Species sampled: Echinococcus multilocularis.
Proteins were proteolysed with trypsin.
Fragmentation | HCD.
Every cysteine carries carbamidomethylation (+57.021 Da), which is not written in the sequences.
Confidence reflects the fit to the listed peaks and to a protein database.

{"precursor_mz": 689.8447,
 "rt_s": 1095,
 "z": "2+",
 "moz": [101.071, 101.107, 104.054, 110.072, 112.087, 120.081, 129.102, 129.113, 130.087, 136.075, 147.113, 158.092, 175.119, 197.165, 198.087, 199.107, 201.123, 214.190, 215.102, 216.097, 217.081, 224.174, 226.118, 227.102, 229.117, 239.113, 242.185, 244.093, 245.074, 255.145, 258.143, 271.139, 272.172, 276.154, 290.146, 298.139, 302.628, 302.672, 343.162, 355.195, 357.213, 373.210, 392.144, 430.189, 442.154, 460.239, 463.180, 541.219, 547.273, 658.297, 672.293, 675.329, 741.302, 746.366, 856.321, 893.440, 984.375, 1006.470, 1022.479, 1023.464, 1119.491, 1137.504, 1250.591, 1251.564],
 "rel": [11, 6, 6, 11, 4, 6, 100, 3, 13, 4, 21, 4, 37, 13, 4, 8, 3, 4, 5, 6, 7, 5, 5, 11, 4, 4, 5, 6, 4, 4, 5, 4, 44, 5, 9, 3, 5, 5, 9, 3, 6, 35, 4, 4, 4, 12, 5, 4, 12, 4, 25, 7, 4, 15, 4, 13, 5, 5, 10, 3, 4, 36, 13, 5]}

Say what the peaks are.
147.113 (y1 +K), 276.154 (y2 +E), 373.210 (y3 +P), 460.239 (y4 +S), 547.273 (y5 +S), 675.329 (y6 +Q), 746.366 (y7 +A), 893.440 (y8 +F), 1022.479 (y9 +E), 1137.504 (y10 +D), 1250.591 (y11 +I), 242.185 (b2 +KI), 357.213 (b3 +D), 129.102 (y1-H2O), 130.087 (y1-NH3), 258.143 (y2-H2O), 355.195 (y3-H2O), 658.297 (y6-NH3), 1119.491 (y10-H2O), 224.174 (b2-H2O), 101.107 (a1), 214.190 (a2), 392.144 (internal DEF), 463.180 (internal DEFA), 101.071 (imm Q), 120.081 (imm F)

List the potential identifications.
KIDEFAQSSPEK - 0.99

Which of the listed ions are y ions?
y1, y2, y3, y4, y5, y6, y7, y8, y9, y10 and y11.

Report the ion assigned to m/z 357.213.
m/z 357.213 represents b3, namely the first 3 residues (KID), charge 1+.

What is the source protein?
Cdk5 regulatory subunit associated protein 3 (EmuJ_000961400, A0A068YAV2), residues 36 to 47.

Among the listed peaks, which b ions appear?
b2 and b3.